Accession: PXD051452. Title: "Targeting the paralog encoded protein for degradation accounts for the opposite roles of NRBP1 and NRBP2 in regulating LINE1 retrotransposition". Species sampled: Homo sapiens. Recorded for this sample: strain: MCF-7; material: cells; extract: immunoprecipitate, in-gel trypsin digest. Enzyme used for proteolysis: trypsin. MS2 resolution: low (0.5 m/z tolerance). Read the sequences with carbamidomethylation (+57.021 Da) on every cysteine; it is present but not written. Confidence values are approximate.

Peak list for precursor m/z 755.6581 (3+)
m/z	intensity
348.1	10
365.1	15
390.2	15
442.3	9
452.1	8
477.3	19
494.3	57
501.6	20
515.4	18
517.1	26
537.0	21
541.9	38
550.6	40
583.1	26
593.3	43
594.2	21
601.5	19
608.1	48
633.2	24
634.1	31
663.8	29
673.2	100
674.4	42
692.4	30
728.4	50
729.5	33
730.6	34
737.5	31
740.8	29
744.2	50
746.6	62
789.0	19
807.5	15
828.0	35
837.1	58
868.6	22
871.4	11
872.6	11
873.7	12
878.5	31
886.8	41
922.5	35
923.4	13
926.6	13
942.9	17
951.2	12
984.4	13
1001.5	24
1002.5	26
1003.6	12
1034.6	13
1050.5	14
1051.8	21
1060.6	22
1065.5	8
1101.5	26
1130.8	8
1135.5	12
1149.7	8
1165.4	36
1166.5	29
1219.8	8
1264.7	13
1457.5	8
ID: LM[Oxidation]HNASDSEVDQDDVVEW[Dioxidation]K [85%]
Elemental formula: C93H141N25O39S | Calculated monoisotopic mass: 2263.9539 Da | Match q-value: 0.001 | Protein match: Activity-dependent neuroprotector homeobox protein (ADNP, Q9H2P0) | Position in protein: 948-966 | Order not shown by the fragments: L1-D7, S8-E9, W18-K19
Interpreted peaks: b15^2+ at 837.1; y3 at 494.3; b11^2+ at 608.1; y4 at 593.3; b16^2+ at 886.8; b10^2+ at 550.6; b10-18^2+ at 541.9; y9 at 1165.4; b15-18^2+ at 828.0; y7 at 922.5; y5 at 692.4; y9 iso1 at 1166.5; y12^2+ at 740.8; b9 at 1001.5; y10^2+ at 633.2; y15-18^2+ at 868.6; y4 iso1 at 594.2; b9^2+ at 501.6; y3-17 at 477.3; y2 at 365.1; y6 at 807.5; y8 at 1050.5; y7 iso1 at 923.4; y10 at 1264.7; b9-17 at 984.4; b17^2+ at 951.2